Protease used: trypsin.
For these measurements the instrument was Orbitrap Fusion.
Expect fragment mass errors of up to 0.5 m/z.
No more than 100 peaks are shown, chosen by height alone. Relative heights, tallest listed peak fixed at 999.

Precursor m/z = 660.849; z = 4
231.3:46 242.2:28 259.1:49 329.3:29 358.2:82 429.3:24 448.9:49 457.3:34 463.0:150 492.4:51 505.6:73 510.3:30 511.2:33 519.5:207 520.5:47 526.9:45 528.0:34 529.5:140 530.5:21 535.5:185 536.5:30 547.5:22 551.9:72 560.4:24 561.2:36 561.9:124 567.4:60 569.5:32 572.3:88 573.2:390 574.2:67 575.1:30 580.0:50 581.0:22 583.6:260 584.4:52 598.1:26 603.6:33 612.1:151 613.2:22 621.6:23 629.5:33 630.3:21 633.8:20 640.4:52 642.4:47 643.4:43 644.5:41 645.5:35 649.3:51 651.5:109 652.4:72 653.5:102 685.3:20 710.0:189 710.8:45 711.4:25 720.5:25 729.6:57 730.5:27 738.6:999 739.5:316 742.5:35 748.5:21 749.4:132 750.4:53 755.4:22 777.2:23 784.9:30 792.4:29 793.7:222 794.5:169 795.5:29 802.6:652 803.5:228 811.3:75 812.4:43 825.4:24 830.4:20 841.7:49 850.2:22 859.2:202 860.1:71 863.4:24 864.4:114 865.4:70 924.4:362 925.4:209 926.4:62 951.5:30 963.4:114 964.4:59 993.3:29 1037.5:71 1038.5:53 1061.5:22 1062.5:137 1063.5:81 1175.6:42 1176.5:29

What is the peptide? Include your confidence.
VIHQEFGILQGLM(+15.99)TTVHATTATQK (prob. 99%)

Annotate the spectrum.
y14++ 738.6; y15++ 802.6; y16+++ 573.2; b8 924.4; b10++ 583.6; b8 isotope 925.4; b9++ 519.5; y16++ 859.2; y13++ 710.0; y15+++ 535.5; b11++ 612.1; b8++ 463.0; y10++ or y15-H2O+++ 529.5; y12++ 653.5; y3-H2O 358.2; b7 811.3; b9 1037.5; b9 isotope 1038.5; y6 649.3; b7 isotope 812.4; y7 720.5

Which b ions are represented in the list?
b7, b8, b9, b10 and b11.

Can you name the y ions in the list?
y6, y7, y12, y13, y14, y15 and y16.